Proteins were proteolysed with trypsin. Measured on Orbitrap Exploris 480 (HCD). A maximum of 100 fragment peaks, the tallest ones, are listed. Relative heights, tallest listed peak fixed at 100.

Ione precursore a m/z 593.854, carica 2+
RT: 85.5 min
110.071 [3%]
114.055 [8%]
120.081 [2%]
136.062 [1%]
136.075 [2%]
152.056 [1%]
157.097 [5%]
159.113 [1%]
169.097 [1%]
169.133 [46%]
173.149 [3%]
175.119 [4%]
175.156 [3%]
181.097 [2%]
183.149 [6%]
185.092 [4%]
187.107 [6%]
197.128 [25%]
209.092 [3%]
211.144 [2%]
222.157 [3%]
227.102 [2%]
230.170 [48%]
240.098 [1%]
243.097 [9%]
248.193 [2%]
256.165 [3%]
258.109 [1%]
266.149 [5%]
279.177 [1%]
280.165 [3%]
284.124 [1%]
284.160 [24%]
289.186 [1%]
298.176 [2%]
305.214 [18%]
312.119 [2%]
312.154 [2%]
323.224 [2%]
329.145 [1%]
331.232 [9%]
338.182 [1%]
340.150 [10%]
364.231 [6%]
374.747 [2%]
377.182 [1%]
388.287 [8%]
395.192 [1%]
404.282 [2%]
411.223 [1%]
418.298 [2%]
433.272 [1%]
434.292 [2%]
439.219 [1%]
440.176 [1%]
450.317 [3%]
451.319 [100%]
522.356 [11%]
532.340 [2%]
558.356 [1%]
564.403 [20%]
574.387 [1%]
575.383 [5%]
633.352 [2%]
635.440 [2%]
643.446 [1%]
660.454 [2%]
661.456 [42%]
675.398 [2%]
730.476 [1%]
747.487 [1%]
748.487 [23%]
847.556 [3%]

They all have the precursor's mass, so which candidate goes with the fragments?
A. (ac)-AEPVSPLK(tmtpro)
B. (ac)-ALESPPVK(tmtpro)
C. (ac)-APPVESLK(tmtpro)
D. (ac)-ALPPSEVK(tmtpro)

Candidate A, (ac)-AEPVSPLK(tmtpro). Matching b and y ions: 10 for A, 2 for B, 3 for C and 2 for D.

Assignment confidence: very strong
Assignments: 451.319 is y1, 564.403 is y2, 661.456 is y3, 748.487 is y4, 374.747 is y4++, 847.556 is y5, 114.055 is b1, 243.097 is b2, 340.150 is b3, 439.219 is b4, 434.292 is y1-NH3, 643.446 is y3-H2O, 730.476 is y4-H2O, 312.154 is a3, 411.223 is a4, 157.097 is int SP-CO, 159.113 is int VS-CO, 169.097 is int VS-H2O, 169.133 is int PV-CO, 183.149 is int PL-CO, 185.092 is int SP, 187.107 is int VS, 197.128 is int PV, 209.092 is int EP-H2O, 211.144 is int PL, 227.102 is int EP, 266.149 is int PVS-H2O, 280.165 is int SPL-H2O, 284.160 is int PVS, 298.176 is int SPL, 305.214 is cleaved tag